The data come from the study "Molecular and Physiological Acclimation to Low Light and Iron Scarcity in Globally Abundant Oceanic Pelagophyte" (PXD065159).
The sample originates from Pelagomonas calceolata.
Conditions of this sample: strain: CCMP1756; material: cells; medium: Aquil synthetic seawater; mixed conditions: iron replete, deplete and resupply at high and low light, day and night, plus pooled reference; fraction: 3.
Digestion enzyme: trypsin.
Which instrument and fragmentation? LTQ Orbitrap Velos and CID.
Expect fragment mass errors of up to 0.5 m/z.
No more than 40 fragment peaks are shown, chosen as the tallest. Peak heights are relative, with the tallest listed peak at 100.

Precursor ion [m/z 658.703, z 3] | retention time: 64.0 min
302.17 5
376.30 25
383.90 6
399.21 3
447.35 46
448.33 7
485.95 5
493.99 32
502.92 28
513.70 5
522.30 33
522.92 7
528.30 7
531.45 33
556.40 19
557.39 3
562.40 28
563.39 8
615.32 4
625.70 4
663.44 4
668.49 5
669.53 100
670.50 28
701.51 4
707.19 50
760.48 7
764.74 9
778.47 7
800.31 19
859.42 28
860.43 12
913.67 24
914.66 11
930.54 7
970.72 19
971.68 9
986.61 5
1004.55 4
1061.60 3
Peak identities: {"y1+": 376.30, "y2+": 447.35, "y3+": 562.40, "y4+": 663.44, "y5+": 778.47, "y7+": 1004.55, "y7++": 502.92, "y8+": 1061.60, "y8++": 531.45, "b3+": 556.40, "b4+": 669.53, "b6+": 913.67, "b7+": 970.72, "b7++": 485.95, "b11++": 707.19, "b12++": 764.74, "b13++": 800.31, "y5-H2O+": 760.48, "y7-H2O+": 986.61, "y7-H2O++": 493.99, "y8-H2O++": 522.30, "y2+ isotope": 448.33, "b3+ isotope": 557.39, "y3+ isotope": 563.39, "b4+ isotope": 670.50, "b6+ isotope": 914.66, "b7+ isotope": 971.68}
Sequence: (+229.16)-VLNIPFGPEDTDAK(+229.16) (99%)
Theoretical neutral mass: 1973.0875 Da
Share of listed intensity explained: 85%
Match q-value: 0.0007
Measured neutral mass: 1973.087 Da
Order not fixed by the main ion series: V1-N3, P5-F6, P8-E9